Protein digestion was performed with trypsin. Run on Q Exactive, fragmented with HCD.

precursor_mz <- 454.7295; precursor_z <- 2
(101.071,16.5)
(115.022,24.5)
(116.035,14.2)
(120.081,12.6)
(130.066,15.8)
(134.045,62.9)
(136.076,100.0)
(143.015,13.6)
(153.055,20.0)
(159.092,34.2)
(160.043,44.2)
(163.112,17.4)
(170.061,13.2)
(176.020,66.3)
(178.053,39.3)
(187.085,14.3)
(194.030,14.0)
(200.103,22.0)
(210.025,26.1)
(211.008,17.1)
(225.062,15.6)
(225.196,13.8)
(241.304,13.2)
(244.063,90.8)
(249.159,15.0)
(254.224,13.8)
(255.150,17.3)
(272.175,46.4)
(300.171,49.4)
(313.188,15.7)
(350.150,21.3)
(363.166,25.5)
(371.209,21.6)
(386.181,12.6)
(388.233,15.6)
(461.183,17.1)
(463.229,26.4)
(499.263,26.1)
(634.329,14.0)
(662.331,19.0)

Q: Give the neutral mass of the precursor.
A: The expression (m/z − 1.00728) × 2 evaluates to 907.444 Da.

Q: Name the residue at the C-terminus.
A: The residue is aspartate (D).

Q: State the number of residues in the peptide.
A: It has 7 residues.

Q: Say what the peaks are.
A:
ion	m/z
y1	134.045
b2	300.171
b3	371.209
b4	499.263
b5	662.331
y1-H2O	116.035
a2	272.175
internal-LAQ	313.188
internal-AQY	363.166
Imm-Q	101.071
Imm-Y	136.076
Imm-W	159.092

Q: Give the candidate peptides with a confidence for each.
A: WLAQYID
Match confidence: fairly confident
Next best: nothing close